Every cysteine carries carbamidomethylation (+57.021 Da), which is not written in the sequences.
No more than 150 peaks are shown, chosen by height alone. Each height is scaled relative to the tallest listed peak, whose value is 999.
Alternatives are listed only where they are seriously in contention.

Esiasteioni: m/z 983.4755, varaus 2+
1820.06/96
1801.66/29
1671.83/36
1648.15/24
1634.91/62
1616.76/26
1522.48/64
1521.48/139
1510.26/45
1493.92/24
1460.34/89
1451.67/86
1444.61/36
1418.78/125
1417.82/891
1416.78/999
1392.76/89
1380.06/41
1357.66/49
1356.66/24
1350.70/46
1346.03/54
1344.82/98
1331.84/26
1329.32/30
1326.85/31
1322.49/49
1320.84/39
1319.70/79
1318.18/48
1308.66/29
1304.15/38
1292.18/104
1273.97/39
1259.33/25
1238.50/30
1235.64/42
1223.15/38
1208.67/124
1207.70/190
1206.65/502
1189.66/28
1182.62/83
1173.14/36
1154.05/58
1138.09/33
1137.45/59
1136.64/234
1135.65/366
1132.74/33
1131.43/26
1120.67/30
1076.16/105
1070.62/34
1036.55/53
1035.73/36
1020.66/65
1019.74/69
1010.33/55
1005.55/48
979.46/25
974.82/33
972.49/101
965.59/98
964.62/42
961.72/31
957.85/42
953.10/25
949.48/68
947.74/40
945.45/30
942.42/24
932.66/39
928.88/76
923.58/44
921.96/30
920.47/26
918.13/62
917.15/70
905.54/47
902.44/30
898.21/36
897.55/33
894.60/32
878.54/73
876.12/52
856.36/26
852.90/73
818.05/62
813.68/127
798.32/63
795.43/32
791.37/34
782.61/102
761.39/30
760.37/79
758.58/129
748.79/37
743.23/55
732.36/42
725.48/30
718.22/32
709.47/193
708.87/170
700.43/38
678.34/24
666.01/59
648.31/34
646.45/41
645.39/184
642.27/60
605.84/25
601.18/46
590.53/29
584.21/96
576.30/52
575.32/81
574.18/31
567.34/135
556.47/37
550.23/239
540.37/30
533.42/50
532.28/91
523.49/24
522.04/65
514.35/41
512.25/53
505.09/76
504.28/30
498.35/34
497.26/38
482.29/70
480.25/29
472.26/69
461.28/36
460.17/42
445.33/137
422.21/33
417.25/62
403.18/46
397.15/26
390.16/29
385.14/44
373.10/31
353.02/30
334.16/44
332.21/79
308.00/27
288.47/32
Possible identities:
* ATDDFPIADDFIAELGQK [near certain]
Elemental formula: C88H132N20O31
Calculated mass: 1964.9367 Da
Explained intensity: 45%
Cleavages seen: 12 of 17
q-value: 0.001
Species: Acanthamoeba castellanii
Precursor neutral mass: 1964.936 Da
Specificity: one end was not made by the enzyme
Residues whose order the peaks leave open: A1-D4, G16-Q17
Peak labels: 332.21 y3, 385.14 b4-H2O, 403.18 b4, 445.33 y4, 532.28 b5-H2O, 550.23 b5, 645.39 y6, 646.45 y6 iso1, 708.87 y13^2+, 732.36 a7, 758.58 y7, 760.37 b7, 761.39 b7 iso1, 782.61 y14^2+, 905.54 y8, 1135.65 y10, 1136.64 y10 iso1, 1189.66 y11-NH3, 1206.65 y11, 1207.70 y11 iso1, 1319.70 y12, 1320.84 y12 iso1, 1392.76 b13, 1416.78 y13, 1417.82 y13 iso1, 1616.76 b15-H2O, 1634.91 b15, 1820.06 b17

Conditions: organism=Acanthamoeba castellanii. EVs isolated from cell-free PYG culture medium by centrifugation and exosome isolation reagent; 10 µg protein reduced, alkylated, trypsin digested in solution, desalted; nanoLC-LTQ-Orbitrap, CID, label-free. Experimental condition: strain: ATCC 30010; material: extracellular vesicles from culture supernatant; medium: PYG medium (proteose peptone yeast extract glucose); extract: exosome-like vesicle protein, trypsin digest, desalted. The peptides come from proteins digested with trypsin. Precursors were fragmented using CID; instrument: LTQ Orbitrap. Fragments were measured at unit resolution, so match them within 0.5 m/z.